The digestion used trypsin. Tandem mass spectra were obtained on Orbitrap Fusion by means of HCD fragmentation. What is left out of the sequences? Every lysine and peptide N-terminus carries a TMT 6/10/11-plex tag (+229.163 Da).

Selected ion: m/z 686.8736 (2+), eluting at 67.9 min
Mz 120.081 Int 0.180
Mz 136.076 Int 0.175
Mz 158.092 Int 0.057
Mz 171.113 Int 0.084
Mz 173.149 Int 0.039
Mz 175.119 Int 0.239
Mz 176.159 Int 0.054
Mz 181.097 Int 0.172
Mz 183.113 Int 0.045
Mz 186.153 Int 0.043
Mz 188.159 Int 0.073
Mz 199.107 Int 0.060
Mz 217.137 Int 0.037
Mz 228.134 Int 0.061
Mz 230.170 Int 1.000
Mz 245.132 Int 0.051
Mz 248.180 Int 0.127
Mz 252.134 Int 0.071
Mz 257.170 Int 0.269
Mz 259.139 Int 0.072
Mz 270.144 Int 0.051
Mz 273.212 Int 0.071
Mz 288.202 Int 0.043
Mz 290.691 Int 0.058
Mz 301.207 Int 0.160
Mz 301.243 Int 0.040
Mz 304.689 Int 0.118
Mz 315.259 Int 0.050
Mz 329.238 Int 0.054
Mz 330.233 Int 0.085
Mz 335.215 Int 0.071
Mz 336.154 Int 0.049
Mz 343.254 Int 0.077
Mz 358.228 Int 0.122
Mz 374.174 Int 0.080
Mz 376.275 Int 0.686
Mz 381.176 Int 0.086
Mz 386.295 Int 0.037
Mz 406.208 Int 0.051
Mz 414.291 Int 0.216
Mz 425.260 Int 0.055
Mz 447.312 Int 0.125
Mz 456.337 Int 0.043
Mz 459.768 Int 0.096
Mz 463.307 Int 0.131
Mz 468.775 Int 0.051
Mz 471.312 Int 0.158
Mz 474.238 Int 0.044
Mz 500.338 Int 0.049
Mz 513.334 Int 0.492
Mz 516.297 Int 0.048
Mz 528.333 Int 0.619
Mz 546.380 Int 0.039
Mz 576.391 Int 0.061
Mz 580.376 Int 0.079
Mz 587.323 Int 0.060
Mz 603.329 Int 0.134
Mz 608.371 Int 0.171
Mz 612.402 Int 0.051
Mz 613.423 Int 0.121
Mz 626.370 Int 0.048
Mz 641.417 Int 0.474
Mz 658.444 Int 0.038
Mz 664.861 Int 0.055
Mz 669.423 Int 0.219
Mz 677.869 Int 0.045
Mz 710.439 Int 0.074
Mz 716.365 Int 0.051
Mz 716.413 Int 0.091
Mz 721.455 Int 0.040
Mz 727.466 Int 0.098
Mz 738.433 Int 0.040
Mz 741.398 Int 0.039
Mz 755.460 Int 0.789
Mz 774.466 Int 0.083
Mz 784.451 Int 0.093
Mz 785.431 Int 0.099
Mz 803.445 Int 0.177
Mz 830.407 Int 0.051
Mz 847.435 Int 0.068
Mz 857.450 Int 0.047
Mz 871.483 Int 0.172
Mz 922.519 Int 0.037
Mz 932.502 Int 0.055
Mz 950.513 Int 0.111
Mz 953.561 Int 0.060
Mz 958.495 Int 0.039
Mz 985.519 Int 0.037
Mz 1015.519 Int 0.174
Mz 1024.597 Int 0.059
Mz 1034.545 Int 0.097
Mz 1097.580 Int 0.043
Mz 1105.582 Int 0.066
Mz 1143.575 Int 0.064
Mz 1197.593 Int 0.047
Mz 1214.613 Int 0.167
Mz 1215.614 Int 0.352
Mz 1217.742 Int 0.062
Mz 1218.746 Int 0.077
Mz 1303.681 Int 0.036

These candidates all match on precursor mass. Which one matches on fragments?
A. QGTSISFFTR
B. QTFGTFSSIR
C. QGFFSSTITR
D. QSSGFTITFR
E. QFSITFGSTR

Answer: A

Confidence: 99%
Fragment ions: 120.081 [imm F]; 158.092 [y1-NH3]; 175.119 [y1]; 230.170 [intact tag]; 259.139 [y2-NH3]; 330.233 [a1]; 358.228 [b1]; 406.208 [y3-NH3]; 516.297 [b3]; 603.329 [b4]; 677.869 [p-H2O²⁺]; 716.413 [b5]; 785.431 [b6-H2O]; 803.445 [b6]; 857.450 [y7]; 922.519 [a7]; 932.502 [b7-H2O]; 950.513 [b7]; 958.495 [y8]; 1015.519 [y9]; 1097.580 [b8]